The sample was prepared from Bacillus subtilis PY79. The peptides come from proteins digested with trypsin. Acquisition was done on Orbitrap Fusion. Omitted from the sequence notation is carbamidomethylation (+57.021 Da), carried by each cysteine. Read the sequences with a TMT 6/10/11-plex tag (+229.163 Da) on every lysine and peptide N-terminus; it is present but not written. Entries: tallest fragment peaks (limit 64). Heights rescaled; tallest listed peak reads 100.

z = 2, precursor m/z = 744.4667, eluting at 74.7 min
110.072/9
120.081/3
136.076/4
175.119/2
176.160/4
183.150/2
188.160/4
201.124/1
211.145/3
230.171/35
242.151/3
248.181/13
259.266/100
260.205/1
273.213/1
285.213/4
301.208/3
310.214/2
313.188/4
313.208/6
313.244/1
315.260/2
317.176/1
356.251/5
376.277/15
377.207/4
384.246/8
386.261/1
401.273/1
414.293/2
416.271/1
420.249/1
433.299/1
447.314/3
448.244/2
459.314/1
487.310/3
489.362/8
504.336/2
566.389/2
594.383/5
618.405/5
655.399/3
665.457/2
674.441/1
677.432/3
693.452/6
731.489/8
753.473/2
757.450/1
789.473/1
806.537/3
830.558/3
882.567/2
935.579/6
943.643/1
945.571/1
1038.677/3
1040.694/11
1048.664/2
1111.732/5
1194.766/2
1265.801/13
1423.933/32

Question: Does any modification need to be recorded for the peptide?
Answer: Affirmative: oxidation on M1.

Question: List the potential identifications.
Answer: M[Oxidation]APLVLELK
Estimated confidence: 0.99

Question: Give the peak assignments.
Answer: 230.171 [whole tag], 376.277 [y1], 377.207 [b1], 384.246 [b2-CH4SO], 420.249 [a2], 448.244 [b2], 489.362 [y2], 594.383 [b4-CH4SO], 618.405 [y3], 693.452 [b5-CH4SO], 731.489 [y4], 757.450 [b5], 806.537 [b6-CH4SO], 830.558 [y5], 935.579 [b7-CH4SO], 943.643 [y6], 1040.694 [y7], 1048.664 [b8-CH4SO], 1111.732 [y8]

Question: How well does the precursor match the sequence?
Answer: The calculated value is m/z 744.4672, and the resulting error is -0.7 ppm.

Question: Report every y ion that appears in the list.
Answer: y1, y2, y3, y4, y5, y6, y7 and y8.

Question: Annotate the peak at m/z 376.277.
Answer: The ion at m/z 376.277 is y1, corresponding to the last residue (K), charge 1+.